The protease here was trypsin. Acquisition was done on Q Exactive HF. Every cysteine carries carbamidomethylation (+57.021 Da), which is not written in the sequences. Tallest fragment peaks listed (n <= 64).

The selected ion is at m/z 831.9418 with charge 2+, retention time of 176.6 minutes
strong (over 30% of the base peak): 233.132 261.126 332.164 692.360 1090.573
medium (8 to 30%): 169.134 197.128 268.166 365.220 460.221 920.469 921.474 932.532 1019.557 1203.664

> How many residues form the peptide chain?
Peptide length = 15 residues.

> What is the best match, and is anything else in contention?
M[Oxidation]LAQLAVLDPETFAK, firm, 99%

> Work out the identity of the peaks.
| m/z | ion |
|---|---|
| 365.220 | y3 |
| 692.360 | y6 |
| 920.469 | y8 |
| 1090.573 | y10 |
| 1203.664 | y11 |
| 261.126 | b2 |
| 332.164 | b3 |
| 460.221 | b4 |
| 197.128 | b2-CH4SO |
| 268.166 | b3-CH4SO |
| 233.132 | a2 |
| 921.474 | y8 13C |

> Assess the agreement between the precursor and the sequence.
Against the calculated m/z of 831.9422, the error is -0.5 ppm.

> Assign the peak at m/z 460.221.
Assignment for m/z 460.221: b4, i.e. the first 4 residues (MLAQ), charge 1+.